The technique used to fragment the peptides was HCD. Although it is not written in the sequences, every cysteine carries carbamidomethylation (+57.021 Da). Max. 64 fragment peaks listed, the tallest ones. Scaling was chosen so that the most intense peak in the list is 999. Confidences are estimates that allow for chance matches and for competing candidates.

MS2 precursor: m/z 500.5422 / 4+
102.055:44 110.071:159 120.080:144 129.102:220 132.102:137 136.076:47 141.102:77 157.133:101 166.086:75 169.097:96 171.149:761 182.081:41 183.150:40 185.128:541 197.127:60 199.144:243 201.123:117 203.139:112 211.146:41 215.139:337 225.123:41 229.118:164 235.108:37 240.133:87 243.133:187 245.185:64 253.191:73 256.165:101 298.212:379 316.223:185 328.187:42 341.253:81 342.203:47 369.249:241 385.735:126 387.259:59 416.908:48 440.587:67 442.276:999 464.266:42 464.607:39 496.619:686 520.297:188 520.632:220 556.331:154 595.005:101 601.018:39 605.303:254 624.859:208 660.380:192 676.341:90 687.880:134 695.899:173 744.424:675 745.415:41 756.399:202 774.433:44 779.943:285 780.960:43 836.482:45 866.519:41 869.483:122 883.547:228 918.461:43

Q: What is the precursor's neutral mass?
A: Result 1998.140 Da; calc: (m/z − 1.00728) × 4.

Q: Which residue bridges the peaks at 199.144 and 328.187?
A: gap=129.043; residue=glutamate (E); residue mass=129.043

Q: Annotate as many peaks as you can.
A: 442.276 -> y7²⁺, 171.149 -> a2, 496.619 -> y13³⁺, 744.424 -> y13²⁺, 185.128 -> internal-IA, 215.139 -> internal-EI-CO, 779.943 -> y14²⁺, 605.303 -> internal-PAAHLD, 199.144 -> b2, 883.547 -> y7, 520.632 -> y14³⁺+i, 624.859 -> y10²⁺, 660.380 -> y11²⁺, 520.297 -> y14³⁺, 243.133 -> internal-EI, 695.899 -> y12²⁺, 229.118 -> internal-VE, 110.071 -> Imm-H, 556.331 -> y9²⁺, 132.102 -> y1, 201.123 -> internal-VE-CO, 157.133 -> internal-IA-CO, 169.097 -> internal-AP, 240.133 -> internal-APA, 141.102 -> internal-AP-CO, 440.587 -> y11³⁺, 416.908 -> y10³⁺, 342.203 -> internal-VEI, 836.482 -> y15²⁺, 102.055 -> Imm-E, 464.266 -> y12³⁺, 328.187 -> b3, 866.519 -> y7-NH3, 225.123 -> internal-EI-H2O

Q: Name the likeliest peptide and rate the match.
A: VVEIAPAAHLDPQLRTRL, 99%

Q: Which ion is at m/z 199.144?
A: The peak at m/z 199.144 is b2: the first 2 residues (VV), charge 1+.